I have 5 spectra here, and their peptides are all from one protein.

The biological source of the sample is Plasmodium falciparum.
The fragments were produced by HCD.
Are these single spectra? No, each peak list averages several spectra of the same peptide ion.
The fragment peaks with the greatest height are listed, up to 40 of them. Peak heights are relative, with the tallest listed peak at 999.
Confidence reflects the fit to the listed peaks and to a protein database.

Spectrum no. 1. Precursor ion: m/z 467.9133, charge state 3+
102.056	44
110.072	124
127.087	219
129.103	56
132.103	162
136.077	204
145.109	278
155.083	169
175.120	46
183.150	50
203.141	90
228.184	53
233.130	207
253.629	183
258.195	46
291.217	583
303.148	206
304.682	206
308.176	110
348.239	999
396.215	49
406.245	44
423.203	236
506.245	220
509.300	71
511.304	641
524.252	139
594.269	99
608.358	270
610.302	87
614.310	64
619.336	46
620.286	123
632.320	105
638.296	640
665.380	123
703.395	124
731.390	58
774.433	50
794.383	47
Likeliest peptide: (+144.10)-YDTNVGPYGK(+144.10)
P(correct): 99%
Alternative assignments: none in contention
Peak labels: 127.087 (int GP-28), 136.077 (Y immonium), 145.109 (cleaved tag), 155.083 (int GP), 291.217 (y1), 304.682 (y4^2+), 308.176 (b1), 348.239 (y2), 423.203 (b2), 506.245 (b3-18), 511.304 (y3), 524.252 (b3), 608.358 (y4), 610.302 (a4), 620.286 (b4-18), 638.296 (b4), 665.380 (y5), 794.383 (b6)

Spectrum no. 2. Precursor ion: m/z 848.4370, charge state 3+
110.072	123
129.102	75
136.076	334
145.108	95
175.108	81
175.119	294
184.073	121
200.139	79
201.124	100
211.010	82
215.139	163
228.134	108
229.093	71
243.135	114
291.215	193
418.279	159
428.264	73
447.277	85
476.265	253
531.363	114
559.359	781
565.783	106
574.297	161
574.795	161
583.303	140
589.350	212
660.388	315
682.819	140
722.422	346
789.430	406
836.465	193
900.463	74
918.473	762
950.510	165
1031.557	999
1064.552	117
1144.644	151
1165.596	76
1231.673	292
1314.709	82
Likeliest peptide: (+144.10)-TSLLYNNNTM(+15.99)SIIEEALMGIR
P(correct): 99%
Alternative assignments: none in contention
Peak labels: 136.076 (Y immonium), 145.108 (cleaved tag), 175.119 (y1), 201.124 (int SL), 215.139 (int IE-28), 229.093 (int NN), 243.135 (int IE), 418.279 (a3), 428.264 (b3-18), 476.265 (y4), 531.363 (a4), 559.359 (b4), 589.350 (y5), 660.388 (y6), 722.422 (b5), 789.430 (y7), 836.465 (b6), 900.463 (y8-18), 918.473 (y8), 950.510 (b7), 1031.557 (y9), 1064.552 (b8), 1144.644 (y10), 1165.596 (b9), 1231.673 (y11), 1314.709 (y12-64)

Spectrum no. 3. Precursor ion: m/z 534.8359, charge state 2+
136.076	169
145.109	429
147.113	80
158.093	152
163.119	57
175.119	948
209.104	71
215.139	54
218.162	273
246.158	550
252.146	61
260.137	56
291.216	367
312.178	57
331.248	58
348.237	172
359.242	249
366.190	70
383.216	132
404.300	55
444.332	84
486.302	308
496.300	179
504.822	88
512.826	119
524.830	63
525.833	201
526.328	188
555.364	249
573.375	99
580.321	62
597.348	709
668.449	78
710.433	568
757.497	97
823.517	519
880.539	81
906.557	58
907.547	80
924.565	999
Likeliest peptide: (+144.10)-TIITIAHR
P(correct): 99%
Alternative assignments: none in contention
Peak labels: 145.109 (cleaved tag), 158.093 (y1-17), 175.119 (y1), 209.104 (int AH), 215.139 (int IT), 218.162 (a1), 246.158 (b1), 312.178 (y2), 331.248 (a2), 359.242 (b2), 366.190 (y3-17), 383.216 (y3), 444.332 (a3), 496.300 (y4), 525.833 (prec-18^2+), 526.328 (prec-17^2+), 555.364 (b4-18), 573.375 (b4), 580.321 (y5-17), 597.348 (y5), 668.449 (b5-18), 710.433 (y6), 757.497 (b6), 823.517 (y7)

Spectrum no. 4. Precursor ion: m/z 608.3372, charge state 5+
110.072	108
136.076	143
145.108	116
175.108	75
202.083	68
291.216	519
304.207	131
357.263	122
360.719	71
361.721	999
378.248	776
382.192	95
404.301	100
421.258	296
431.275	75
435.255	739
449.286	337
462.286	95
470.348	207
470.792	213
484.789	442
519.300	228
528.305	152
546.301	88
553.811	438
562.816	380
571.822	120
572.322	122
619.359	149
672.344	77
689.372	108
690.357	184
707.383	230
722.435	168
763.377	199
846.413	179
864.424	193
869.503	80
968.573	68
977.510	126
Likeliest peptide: (+144.10)-VLIHDFVSSLPDK(+144.10)YDTLVGSNASK(+144.10)
P(correct): 99%
Alternative assignments: none in contention
Peak labels: 110.072 (H immonium), 136.076 (Y immonium), 145.108 (cleaved tag), 202.083 (int SN), 291.216 (y1), 304.207 (b4^2+), 357.263 (b2), 361.721 (b5^2+), 378.248 (y2), 431.275 (y3-18), 435.255 (b6^2+), 449.286 (y3), 470.348 (b3), 484.789 (b7^2+), 519.300 (b8-18^2+), 528.305 (b8^2+), 546.301 (y4-17), 562.816 (b9-18^2+), 571.822 (b9^2+), 572.322 (b9^2+ iso1), 619.359 (b10-18^2+), 689.372 (y6-18), 690.357 (y6-17), 707.383 (y6), 722.435 (b5), 763.377 (int PDK(+144.10)YD), 864.424 (int PDK(+144.10)YDT), 869.503 (b6), 968.573 (b7)

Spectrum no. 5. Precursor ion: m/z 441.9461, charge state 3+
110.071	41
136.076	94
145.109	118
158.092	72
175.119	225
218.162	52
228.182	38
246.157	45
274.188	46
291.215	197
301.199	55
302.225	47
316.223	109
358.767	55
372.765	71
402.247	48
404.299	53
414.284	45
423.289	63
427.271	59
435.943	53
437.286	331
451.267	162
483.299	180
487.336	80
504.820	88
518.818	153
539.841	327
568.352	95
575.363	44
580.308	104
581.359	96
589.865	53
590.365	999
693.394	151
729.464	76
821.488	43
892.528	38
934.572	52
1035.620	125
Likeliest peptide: (+144.10)-TLK(+144.10)LEYLR
P(correct): 99%
Alternative assignments: none in contention
Peak labels: 136.076 (Y immonium), 145.109 (cleaved tag), 158.092 (y1-17), 175.119 (y1), 218.162 (a1), 246.157 (b1), 316.223 (b3^2+), 372.765 (b4^2+), 435.943 (prec-18^3+), 437.286 (b5^2+), 451.267 (y3), 483.299 (y6^2+), 518.818 (b6^2+), 539.841 (y7^2+), 575.363 (b7^2+), 580.308 (y4), 693.394 (y5)

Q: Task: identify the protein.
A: Multidrug resistance protein 1 (PF3D7_0523000, Q7K6A5).

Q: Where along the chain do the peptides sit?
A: TLKLEYLR (126-133), TSLLYNNNTMSIIEEALMGIR (222-242), VLIHDFVSSLPDKYDTLVGSNASK (539-562), YDTNVGPYGK (1301-1310), TIITIAHR (1364-1371).

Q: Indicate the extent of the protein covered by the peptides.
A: Coverage 5% (71/1419 residues).